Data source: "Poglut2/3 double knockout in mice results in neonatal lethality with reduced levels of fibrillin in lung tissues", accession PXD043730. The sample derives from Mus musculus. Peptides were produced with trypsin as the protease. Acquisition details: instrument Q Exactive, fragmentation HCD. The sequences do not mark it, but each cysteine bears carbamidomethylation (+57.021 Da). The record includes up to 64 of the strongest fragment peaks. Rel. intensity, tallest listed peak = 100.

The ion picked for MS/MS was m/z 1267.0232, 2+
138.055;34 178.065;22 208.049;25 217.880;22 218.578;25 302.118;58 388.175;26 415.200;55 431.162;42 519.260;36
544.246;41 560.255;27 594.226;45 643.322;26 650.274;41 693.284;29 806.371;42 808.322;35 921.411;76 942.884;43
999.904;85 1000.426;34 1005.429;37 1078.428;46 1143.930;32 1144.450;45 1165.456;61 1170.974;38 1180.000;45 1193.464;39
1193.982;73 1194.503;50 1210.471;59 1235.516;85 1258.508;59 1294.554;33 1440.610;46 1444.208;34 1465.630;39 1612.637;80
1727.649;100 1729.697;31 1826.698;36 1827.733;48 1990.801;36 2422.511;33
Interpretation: LPGM(+15.99)EYVDGDFQCHAFDSSNVE
Chance of being right: 0.98
Modifications: oxidation on M4
Molecular formula: C108H153N27O40S2
Monoisotopic mass: 2532.0210 Da
Bonds covered: 11 of 21
Neutral mass: 2532.032 Da
Residues whose order the peaks leave open: P2-M4, G9-D10, F11-Q12, H14-F16, S18-E22
Assignments:
302.118  int. PGM(+15.99)
415.200  b4
431.162  int. PGM(+15.99)E
544.246  b5
594.226  int. PGM(+15.99)EY
650.274  y6
806.371  b7
921.411  b8
999.904  b17 2+
1005.429  y9
1078.428  b19-NH3 2+
1165.456  y10
1210.471  y21 2+
1258.508  p-NH3 2+
1440.610  y12
1612.637  y14
1727.649  y15
1826.698  y16